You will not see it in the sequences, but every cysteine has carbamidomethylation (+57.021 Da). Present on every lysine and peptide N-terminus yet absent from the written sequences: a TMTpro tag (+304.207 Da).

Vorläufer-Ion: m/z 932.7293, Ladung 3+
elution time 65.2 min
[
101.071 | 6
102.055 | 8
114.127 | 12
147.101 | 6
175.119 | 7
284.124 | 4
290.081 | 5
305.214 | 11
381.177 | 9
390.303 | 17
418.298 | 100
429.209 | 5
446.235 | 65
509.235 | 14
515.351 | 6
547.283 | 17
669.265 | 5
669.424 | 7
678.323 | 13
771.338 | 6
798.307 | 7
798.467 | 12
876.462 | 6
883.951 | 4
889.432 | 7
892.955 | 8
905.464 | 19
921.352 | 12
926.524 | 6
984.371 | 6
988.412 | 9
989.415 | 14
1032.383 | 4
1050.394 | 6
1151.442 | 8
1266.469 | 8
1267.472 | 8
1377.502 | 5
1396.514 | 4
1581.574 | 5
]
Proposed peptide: LPPGEQCEGEEDTEY[Phospho]MTPSSR (prob. 99%)
Modifications: phosphorylation on Y15
Theoretical neutral mass: 2795.1628 Da
Mass error: +1.2 ppm
Bond coverage: 14 of 20
Taxon: Homo sapiens
Neutral mass: 2795.166 Da
Order not shown by the fragments: P3-G4, C7-E8, G9-E11, P18-S20
Peak assignments: 175.12 -> y1 | 446.24 -> y4 | 547.28 -> y5 | 678.32 -> y6 | 921.35 -> y7 | 1050.39 -> y8 | 1151.44 -> y9 | 1266.47 -> y10 | 1581.57 -> y13 | 418.30 -> b1 | 515.35 -> b2 | 669.42 -> b4 | 798.47 -> b5 | 926.52 -> b6 | 429.21 -> y4-17 | 1032.38 -> y8-18 | 1377.50 -> y11-18 | 390.30 -> a1 | 284.12 -> int. PGE | 290.08 -> int. CE | 381.18 -> int. PPGE | 509.24 -> int. PPGEQ | 669.27 -> int. PPGEQC | 101.07 -> Imm-Q | 102.06 -> Imm-E | 305.21 -> whole tag | 1267.47 -> y10 M+1

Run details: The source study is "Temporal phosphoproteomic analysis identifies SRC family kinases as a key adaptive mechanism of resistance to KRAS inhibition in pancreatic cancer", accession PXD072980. The biological source of the sample is Homo sapiens. Sample conditions: strain: Panc 04.03; material: pancreatic cancer cells. Protein digestion was performed with trypsin. Fragmentation: HCD; instrument: Orbitrap Exploris 480.